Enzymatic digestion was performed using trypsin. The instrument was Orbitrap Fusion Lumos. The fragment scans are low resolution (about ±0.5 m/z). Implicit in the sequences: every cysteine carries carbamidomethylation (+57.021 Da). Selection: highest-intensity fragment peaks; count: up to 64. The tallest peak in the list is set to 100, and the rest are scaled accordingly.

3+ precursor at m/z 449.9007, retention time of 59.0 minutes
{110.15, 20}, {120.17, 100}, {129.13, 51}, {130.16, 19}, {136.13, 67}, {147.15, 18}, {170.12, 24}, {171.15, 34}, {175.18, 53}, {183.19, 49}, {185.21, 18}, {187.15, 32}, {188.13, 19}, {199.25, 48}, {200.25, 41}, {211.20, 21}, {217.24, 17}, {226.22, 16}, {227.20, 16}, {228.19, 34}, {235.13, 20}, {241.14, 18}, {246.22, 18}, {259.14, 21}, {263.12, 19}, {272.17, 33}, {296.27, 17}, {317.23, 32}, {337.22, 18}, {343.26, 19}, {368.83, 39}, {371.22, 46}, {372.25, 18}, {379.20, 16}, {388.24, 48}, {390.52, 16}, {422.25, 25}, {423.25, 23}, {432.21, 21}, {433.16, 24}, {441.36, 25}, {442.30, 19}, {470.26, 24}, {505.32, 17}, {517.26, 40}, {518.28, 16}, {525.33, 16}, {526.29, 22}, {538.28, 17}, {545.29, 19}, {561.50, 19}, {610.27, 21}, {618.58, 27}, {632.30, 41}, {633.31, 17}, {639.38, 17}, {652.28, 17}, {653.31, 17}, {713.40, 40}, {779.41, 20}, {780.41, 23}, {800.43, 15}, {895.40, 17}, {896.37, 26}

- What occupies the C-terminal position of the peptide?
  Arginine, R.

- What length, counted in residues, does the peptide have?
  Its length is 13 residues.

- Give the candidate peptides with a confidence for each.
  VVGDVVFDEAAAR - 99%

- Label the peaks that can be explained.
  120.17	imm(F)
175.18	y1
199.25	b2
388.24	y4
371.22	b4
632.30	y6
517.26	y5
228.19	a3 or y2-H2O
171.15	a2
317.23	y3
470.26	b5
259.14	y5++
779.41	y7
343.26	a4
246.22	y2
633.31	y6 iso1
518.28	y5 iso1
390.52	y7++

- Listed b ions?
  b2, b4 and b5.